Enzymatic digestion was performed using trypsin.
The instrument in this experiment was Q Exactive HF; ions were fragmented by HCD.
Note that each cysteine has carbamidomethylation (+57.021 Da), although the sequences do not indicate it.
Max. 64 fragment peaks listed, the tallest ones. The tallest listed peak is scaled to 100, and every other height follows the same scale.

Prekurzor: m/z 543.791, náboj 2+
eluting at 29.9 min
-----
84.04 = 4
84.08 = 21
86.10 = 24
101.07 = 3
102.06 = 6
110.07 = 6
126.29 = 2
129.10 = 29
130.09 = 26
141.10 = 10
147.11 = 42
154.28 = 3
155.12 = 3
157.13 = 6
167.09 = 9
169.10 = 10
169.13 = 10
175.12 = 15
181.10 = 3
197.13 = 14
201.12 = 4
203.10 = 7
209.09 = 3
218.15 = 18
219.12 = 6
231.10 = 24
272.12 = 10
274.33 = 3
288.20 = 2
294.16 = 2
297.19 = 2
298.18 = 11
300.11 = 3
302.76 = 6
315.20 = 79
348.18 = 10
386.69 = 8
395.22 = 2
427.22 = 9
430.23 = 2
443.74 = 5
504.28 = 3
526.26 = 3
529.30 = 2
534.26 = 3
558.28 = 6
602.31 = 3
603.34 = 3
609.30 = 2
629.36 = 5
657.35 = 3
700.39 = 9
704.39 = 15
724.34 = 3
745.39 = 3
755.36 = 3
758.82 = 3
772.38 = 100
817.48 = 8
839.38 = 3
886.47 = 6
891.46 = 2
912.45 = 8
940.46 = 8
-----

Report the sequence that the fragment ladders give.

Precursor neutral mass is 1085.567 Da (m/z 543.791, charge state 2+).

y series from the C-terminal end, starting value H2O + H+ (19.018):
y1 147.11: +128.09 = K
y2 218.15: +71.04 = A
y3 315.20: +97.05 = P
y5 529.30: +214.10 = a gap (could be D + V, in either order)
Taking the last y ion from MH+ leaves 557.27 = a stretch that the mass alone does not identify

b ions in order from the N-terminus, measured from a proton (1.007):
b(n) 430.23: +429.22 = a stretch that the mass alone does not identify
b(n) 558.28: +128.05 = Q
b(n) 657.35: +99.07 = V
b(n) 772.38: +115.03 = D
b(n) 940.46: +168.08 = a gap (could be A + P, in either order)
The whole peptide (MH+ - H2O) lies 128.10 above the last b ion, matching K

Together the steps give {429.22}QVDPAK, with each open stretch written as its mass.

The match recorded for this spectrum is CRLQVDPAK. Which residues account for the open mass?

Gap 429.22 -> C[+57.0215]RL (429.216)
Its calculated mass is 1085.565 Da, and the precursor gives 1085.567.

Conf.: secure, 99%
Explained peaks: 84.04 = imm(Q-17), 84.08 = imm(K-17), 86.10 = imm(L/I), 101.07 = imm(Q), 129.10 = y1-18, 130.09 = y1-17, 141.10 = internal PA-28, 147.11 = y1, 169.10 = internal PA, 201.12 = y2-17, 218.15 = y2, 297.19 = y3-18, 298.18 = y3-17, 300.11 = b2-17, 315.20 = y3, 386.69 = b6^2+, 430.23 = b3, 529.30 = y5, 558.28 = b4, 629.36 = a5, 657.35 = b5, 755.36 = b6-17, 772.38 = b6, 940.46 = b8